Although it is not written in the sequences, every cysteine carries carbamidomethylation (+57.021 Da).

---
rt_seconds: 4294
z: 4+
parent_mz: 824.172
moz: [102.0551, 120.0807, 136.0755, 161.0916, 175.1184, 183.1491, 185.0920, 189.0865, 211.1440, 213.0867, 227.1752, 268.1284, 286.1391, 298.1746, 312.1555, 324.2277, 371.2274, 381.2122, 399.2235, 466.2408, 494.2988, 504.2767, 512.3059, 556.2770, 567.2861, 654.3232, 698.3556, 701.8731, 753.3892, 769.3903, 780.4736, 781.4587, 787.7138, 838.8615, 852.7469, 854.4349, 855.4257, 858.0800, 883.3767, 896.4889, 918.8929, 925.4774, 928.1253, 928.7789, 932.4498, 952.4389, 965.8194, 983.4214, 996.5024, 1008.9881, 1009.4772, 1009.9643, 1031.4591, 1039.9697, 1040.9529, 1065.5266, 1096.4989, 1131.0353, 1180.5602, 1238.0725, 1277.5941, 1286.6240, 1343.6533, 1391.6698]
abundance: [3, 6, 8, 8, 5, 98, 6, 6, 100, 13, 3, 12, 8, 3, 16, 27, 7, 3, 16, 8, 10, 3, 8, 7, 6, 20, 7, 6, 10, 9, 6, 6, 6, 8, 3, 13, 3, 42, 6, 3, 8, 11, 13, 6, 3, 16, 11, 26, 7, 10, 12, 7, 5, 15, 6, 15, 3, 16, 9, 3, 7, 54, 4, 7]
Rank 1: TSPILPLPDVMLLARPATGCEEYAGHGQATK
Conf.: 99%
Mods: only the fixed ones | Molecular formula: C144H233N39O45S2 | Calculated monoisotopic mass: 3292.6584 Da | Protein: Golgi-associated RAB2 interactor protein 4 (GARIN4, Q8IYT1) | Residues: 76-106 | Taxon: Homo sapiens | Precursor neutral mass: 3292.659 Da | Stretches of unproven order: T1-S2, P6-L7, A14-R15, P16-E22, G25-H26, G27-K31
Ions assigned: 102.0551 (Imm-E) | 136.0755 (Imm-Y) | 161.0916 (a2) | 189.0865 (b2) | 268.1284 (b3-H2O) | 286.1391 (b3) | 298.1746 (int(SPI)) | 312.1555 (int(PDV)) | 324.2277 (int(PIL)) | 371.2274 (a4) | 381.2122 (b4-H2O) | 399.2235 (b4) | 494.2988 (b5-H2O) | 504.2767 (y5) | 512.3059 (b5) | 556.2770 (int(PDVML)) | 698.3556 (y7) | 769.3903 (y8) | 838.8615 (y16(2+)) | 858.0800 (y24(3+)) | 928.1253 (y26(3+)) | 932.4498 (y9) | 952.4389 (y18(2+)) | 965.8194 (y27(3+)) | 1008.9881 (y19(2+)) | 1065.5266 (y20(2+)) | 1131.0353 (y21(2+)) | 1180.5602 (y22(2+)) | 1238.0725 (y23(2+)) | 1277.5941 (y24-H2O(2+)) | 1286.6240 (y24(2+)) | 1391.6698 (y26(2+))

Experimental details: The sample was sourced from Homo sapiens. The sample: material: ejaculated spermatozoa. Cleaved with trypsin. Method used for fragmentation: HCD.